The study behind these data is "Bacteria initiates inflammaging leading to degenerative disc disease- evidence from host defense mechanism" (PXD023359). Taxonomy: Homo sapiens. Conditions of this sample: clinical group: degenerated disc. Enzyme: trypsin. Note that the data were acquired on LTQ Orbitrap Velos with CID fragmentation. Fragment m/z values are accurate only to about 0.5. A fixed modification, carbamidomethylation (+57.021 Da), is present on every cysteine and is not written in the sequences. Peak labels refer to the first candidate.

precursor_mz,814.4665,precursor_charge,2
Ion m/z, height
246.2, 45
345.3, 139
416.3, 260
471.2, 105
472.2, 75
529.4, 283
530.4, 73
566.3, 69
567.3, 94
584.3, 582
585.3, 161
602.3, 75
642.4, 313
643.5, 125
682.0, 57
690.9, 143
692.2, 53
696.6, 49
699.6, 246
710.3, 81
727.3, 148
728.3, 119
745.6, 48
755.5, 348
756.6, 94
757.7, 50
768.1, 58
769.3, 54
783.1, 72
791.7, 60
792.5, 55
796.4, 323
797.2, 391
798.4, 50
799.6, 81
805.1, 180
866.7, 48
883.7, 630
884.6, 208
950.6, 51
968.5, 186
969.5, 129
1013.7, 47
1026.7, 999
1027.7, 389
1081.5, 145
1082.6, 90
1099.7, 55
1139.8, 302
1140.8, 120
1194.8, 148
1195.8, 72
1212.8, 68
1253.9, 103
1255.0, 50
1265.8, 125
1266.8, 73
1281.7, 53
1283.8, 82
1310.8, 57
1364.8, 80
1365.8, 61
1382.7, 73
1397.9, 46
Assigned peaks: y2 (246.2), y3 (345.3), y4 (416.3), y5 (529.4), y6 (642.4), y7 (755.5), y8 (883.7), y9 (1026.7), y10 (1139.8), y11 (1253.9), y12 (1310.8), y13 (1397.9), y13++ (699.6), b6 (602.3), b10 (1099.7), b11 (1212.8), b12 (1283.8), b13 (1382.7), y8-NH3 (866.7), b5-H2O (471.2), b6-H2O (584.3), b7-H2O (727.3), b9-H2O (968.5), b10-H2O (1081.5), b13-H2O (1364.8), y5 13C (530.4), y6 13C (643.5), y7 13C (756.6), y8 13C (884.6), b9-H2O 13C (969.5), y9 13C (1027.7), b10-H2O 13C (1082.6), y10 13C (1140.8), y11 13C (1255.0)
Putative peptide: ETSGNLE[+14.0157]QLLLAVVK
Confidence: 0.90
Theoretical neutral mass: 1626.9192 Da
Precursor error: -0.5 ppm
Matched intensity: 69%
Bonds covered: 12 of 14
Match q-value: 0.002
Protein match: Annexin A5 (ANXA5, P08758)
Neutral mass: 1626.918 Da
Stretches of unproven order: E1-T2, V14-K15